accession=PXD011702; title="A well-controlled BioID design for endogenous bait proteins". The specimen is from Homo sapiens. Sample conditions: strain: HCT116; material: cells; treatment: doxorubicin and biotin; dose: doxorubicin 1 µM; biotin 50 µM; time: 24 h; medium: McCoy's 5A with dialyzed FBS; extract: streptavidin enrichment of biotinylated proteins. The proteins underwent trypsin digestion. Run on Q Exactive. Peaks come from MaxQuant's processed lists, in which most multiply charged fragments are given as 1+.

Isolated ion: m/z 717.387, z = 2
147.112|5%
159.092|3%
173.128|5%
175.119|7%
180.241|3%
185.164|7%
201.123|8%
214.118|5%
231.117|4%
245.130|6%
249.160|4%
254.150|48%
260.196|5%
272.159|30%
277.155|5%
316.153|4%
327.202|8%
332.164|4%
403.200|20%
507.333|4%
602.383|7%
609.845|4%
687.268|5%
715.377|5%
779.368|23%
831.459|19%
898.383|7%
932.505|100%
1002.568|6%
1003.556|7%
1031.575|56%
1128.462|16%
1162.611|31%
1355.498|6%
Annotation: {"147.112": "y1 +K", "260.196": "y2 +L", "602.383": "y6", "831.459": "y8 +ND", "932.505": "y9 +T", "1031.575": "y10 +V", "1162.611": "y11 +M", "272.159": "b3 +ASL", "403.200": "b4 +M", "254.150": "b3-H2O", "173.128": "internal SL-CO", "201.123": "internal SL", "231.117": "internal MV", "245.130": "internal LM", "332.164": "internal SLM"}
Ranked matches:
1. ASLMVTNDGATILK (very high)
Molecular formula: C61H108N16O21S
Bonds covered: 7 of 13
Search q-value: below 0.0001
Observed mass: 1432.759 Da
Residues whose order the peaks leave open: A1-L3, N7-D8, G9-I12